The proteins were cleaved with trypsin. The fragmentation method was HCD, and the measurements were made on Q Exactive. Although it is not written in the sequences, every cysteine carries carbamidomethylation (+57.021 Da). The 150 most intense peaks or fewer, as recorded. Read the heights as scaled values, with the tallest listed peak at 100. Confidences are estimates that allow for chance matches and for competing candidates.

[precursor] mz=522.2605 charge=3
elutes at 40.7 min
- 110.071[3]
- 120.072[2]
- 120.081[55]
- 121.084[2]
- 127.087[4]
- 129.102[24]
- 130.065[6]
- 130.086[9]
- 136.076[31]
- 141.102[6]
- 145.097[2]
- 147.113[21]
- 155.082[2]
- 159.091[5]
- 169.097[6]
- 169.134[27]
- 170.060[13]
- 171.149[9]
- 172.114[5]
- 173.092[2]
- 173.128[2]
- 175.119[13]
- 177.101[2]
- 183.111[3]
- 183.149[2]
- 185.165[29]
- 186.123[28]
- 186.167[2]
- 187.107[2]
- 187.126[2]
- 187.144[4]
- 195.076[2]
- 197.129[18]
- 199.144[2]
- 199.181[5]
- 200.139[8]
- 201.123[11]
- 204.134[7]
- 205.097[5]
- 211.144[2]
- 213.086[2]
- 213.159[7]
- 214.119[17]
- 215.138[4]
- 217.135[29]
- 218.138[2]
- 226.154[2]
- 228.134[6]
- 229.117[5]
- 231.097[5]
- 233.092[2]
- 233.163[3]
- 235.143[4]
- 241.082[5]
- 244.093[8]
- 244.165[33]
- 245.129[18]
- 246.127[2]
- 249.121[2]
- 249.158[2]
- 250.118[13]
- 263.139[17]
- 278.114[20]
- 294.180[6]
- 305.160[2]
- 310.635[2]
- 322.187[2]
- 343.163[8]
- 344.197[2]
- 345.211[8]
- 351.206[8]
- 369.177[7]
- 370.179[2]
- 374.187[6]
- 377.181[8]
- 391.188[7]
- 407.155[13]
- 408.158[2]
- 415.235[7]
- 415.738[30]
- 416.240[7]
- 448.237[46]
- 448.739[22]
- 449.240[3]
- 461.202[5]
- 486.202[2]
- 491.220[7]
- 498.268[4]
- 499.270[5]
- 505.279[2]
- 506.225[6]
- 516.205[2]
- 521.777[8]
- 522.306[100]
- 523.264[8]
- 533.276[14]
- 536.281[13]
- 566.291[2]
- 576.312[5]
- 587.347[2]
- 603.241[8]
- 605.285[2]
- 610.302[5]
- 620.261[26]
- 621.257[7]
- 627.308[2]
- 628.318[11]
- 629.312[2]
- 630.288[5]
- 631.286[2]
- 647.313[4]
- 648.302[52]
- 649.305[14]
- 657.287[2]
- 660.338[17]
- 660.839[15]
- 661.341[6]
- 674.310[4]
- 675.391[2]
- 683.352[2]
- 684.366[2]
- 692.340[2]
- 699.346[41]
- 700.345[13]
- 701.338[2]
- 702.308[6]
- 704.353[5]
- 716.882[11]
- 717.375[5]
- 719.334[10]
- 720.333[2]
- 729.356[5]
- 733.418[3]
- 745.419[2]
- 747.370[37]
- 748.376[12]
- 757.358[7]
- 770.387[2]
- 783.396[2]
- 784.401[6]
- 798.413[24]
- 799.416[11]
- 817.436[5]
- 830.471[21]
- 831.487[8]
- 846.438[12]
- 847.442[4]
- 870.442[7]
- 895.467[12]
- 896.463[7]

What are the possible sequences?
NVYNEVVVN[Deamidated]GMTPK, secure, 99%

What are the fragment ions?
y6 (648.302), y7 (747.370), y2 (244.165), imm(Y) (136.076), a2 (186.123), b5 (620.261), y1-H2O (129.102), y1 (147.113), b2 (214.119), y5 (533.276), y6 M+1 (649.305), int. YNE (407.155), y7 M+1 (748.376), y8 (846.438), b6 (719.334), y1-NH3 (130.086), b3 (377.181), y3 (345.211), b5-NH3 (603.241), int. NEV (343.163), b4 (491.220), b6-NH3 (702.308), y7^2 (374.187), int. VYNE (506.225), y7-H2O (729.356), y6-H2O (630.288), y8 M+1 (847.442), y2-H2O (226.154), b6 M+1 (720.333), y6-H2O M+1 (631.286), int. YNE M+1 (408.158), a2 M+1 (187.126)

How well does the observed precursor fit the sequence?
Theory gives m/z 522.2607; the error is then -0.4 ppm.

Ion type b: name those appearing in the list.
b2, b3, b4, b5 and b6.